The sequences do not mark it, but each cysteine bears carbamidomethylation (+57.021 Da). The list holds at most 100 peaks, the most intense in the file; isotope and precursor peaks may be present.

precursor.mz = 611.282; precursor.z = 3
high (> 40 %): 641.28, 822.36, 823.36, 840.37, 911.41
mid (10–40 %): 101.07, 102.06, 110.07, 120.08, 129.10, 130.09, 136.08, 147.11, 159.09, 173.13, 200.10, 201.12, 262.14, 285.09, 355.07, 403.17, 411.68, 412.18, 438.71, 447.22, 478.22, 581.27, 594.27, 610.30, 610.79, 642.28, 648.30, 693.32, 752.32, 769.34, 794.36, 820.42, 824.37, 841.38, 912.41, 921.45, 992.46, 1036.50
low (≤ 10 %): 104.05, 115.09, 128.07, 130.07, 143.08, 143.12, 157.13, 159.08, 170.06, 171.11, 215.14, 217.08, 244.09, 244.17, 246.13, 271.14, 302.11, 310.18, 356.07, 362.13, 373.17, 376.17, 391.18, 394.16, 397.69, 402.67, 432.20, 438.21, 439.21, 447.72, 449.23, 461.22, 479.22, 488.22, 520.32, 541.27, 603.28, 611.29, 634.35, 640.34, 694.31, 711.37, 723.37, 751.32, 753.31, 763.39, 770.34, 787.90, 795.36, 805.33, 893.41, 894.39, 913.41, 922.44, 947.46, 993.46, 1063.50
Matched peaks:
| m/z | ion |
|---|---|
| 147.11 | y1 +K |
| 262.14 | y2 +D |
| 391.18 | y3 +E |
| 478.22 | y4 +S |
| 641.28 | y5 +Y |
| 769.34 | y6 +Q |
| 840.37 | y7 +A |
| 911.41 | y8 +A |
| 432.20 | b4 |
| 693.32 | b6 +FN |
| 822.36 | b7 +E |
| 411.68 | b7(2+) |
| 461.22 | b8(2+) +V |
| 992.46 | b9 +A |
| 1063.50 | b10 +A |
| 129.10 | y1-H2O |
| 130.09 | y1-NH3 |
| 373.17 | y3-H2O |
| 751.32 | y6-H2O |
| 752.32 | y6-NH3 |
| 376.17 | y6-H2O(2+) |
| 893.41 | y8-H2O |
| 894.39 | y8-NH3 |
| 805.33 | b7-NH3 |
| 402.67 | b7-H2O(2+) |
| 403.17 | b7-NH3(2+) |
| 488.22 | b9-NH3(2+) |
| 794.36 | a7 |
| 115.09 | AA-CO internal |
| 143.08 | AA internal |
| 143.12 | VA-CO internal |
| 171.11 | VA internal |
| 200.10 | AQ internal |
| 217.08 | SE internal |
| 244.09 | NE internal |
| 271.14 | AAQ internal |
| 101.07 | Imm-Q |
| 102.06 | Imm-E |
| 104.05 | Imm-M |
| 120.08 | Imm-F |
| 136.08 | Imm-Y |
| 412.18 | b7(2+)+i |
| 479.22 | y4+i |
| 642.28 | y5+i |
| 753.31 | y6-NH3+i |
| 770.34 | y6+i |
| 795.36 | a7+i |
| 823.36 | b7+i |
| 824.37 | b7+2i |
| 841.38 | y7+i |
| 912.41 | y8+i |
| 993.46 | b9+i |
Matches:
1. SGMRFNEVAAQYSEDK - secure, 99%
Calculated mass: 1830.8207 Da; Explained intensity: 63%; Species: Homo sapiens; Order not fixed by the main ion series: S1-R4, F5-N6

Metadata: The material is from Homo sapiens. Conditions of this sample: material: colorectal tissue, microdissected cells (FFPE); clinical group: cancer. Enzyme used for proteolysis: trypsin. These are HCD spectra.